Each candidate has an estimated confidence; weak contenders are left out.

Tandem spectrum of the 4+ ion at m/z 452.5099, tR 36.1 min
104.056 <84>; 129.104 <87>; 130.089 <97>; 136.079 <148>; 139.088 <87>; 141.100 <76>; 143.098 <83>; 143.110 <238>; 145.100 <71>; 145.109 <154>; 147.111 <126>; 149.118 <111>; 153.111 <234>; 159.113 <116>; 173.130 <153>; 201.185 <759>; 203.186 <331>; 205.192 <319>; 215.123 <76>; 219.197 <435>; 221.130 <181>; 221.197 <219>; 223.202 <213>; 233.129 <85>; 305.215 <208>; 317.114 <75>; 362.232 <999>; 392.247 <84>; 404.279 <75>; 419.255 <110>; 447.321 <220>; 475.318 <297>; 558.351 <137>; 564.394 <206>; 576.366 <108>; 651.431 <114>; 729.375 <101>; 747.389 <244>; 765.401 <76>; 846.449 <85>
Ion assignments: 564.394 y2, 362.232 b1, 765.401 b6, 747.389 b6-H2O, 846.449 b7-H2O, 104.056 imm M, 305.215 whole tag
Possible identities:
1. (itraq8)-GTGGTSVMTFLK(itraq8) [probable, 90%]
Modifications: an iTRAQ 8-plex tag on the N-terminus and an iTRAQ 8-plex tag on K12
Theoretical neutral mass: 1806.0171 Da
Error: -3.6 ppm
Explained intensity: 25%
Bonds covered: 3 of 11
Protein: Indoleamine 2,3-dioxygenase 1 (IDO1, A0ABI7ZWV3)
Protein's organism: Felis catus
Observed mass: 1806.010 Da
Order taken from the database: T2-S6, V7-F10, L11-K12

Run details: The sample was obtained from Felis catus. Sample conditions: time: 7 days post-infection. Peptides were generated by digestion with trypsin. These spectra were measured on TripleTOF 5600.